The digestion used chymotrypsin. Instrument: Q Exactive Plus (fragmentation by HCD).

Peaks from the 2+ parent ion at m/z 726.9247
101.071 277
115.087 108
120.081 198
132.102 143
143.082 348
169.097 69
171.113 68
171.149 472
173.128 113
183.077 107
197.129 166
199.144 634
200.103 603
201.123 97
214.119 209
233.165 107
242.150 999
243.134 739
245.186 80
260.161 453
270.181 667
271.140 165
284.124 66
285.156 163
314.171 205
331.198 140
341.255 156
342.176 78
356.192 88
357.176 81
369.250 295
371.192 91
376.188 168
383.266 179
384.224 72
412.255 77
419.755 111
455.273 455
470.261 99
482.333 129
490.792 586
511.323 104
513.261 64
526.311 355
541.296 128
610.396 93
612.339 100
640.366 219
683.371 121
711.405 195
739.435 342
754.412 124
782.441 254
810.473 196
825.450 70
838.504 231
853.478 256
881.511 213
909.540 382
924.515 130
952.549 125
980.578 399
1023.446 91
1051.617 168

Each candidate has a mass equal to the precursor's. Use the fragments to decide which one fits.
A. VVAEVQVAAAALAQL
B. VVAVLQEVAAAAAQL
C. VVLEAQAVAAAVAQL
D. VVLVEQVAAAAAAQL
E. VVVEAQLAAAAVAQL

B
Ion types: b and y; matched: 5 for A, 13 for B, 9 for C, 8 for D and 8 for E.

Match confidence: 0.99
Peak annotations: 132.10 (y1); 260.16 (y2); 331.20 (y3); 199.14 (b2); 270.18 (b3); 369.25 (b4); 482.33 (b5); 610.40 (b6); 739.44 (b7); 838.50 (b8); 909.54 (b9); 980.58 (b10); 1051.62 (b11); 242.15 (y2-H2O); 243.13 (y2-NH3); 314.17 (y3-NH3); 384.22 (y4-H2O); 825.45 (y9-H2O); 171.15 (a2); 341.26 (a4); 214.12 (int AAA); 271.14 (int AAQ); 285.16 (int AAAA); 342.18 (int AAAQ); 357.18 (int QEV); 371.19 (int LQE); 383.27 (int VAVL); 412.26 (int AVLQ); 470.26 (int VLQE); 101.07 (Imm-Q)